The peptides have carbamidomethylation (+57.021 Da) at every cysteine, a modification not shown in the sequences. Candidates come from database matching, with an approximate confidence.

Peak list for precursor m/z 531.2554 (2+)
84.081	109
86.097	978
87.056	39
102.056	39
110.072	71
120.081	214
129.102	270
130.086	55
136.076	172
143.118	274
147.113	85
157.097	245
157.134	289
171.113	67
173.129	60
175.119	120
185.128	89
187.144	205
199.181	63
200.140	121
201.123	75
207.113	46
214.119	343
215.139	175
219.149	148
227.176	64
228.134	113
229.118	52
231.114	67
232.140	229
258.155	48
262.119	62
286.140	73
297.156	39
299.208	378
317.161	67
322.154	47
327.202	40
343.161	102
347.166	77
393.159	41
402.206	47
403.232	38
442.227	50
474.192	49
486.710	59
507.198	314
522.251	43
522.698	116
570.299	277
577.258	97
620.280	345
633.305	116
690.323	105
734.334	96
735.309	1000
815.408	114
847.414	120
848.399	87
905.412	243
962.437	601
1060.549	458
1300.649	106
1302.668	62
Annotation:
  86.097 L/I immonium
  129.102 a2
  143.118 int GL-28
  157.097 b2
  171.113 int GL
  175.119 y1
  201.123 int LD-28
  214.119 b3
  228.134 int GGL
  229.118 int LD
  232.140 y2
  286.140 int GLD
  299.208 a4
  327.202 b4
  343.161 int GGLD
  347.166 y3
  442.227 b5
  507.198 y4
  522.251 parent-18^2
  620.280 y5
  735.309 y6
  848.399 y7
  905.412 y8
  962.437 y9
Putative peptide: VGGLDLCDGR
Probability correct: 0.50
Alternatives: VGGIDLCDGR 0.50
The I/L forms fit the peaks equally well.

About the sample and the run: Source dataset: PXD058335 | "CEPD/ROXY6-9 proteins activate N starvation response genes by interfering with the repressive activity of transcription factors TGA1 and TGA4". Sample species: Arabidopsis thaliana. Digestion protease: trypsin. MS used: Q Exactive HF. Multiply charged fragments may be listed at their singly charged m/z, since the data were charge-deconvoluted.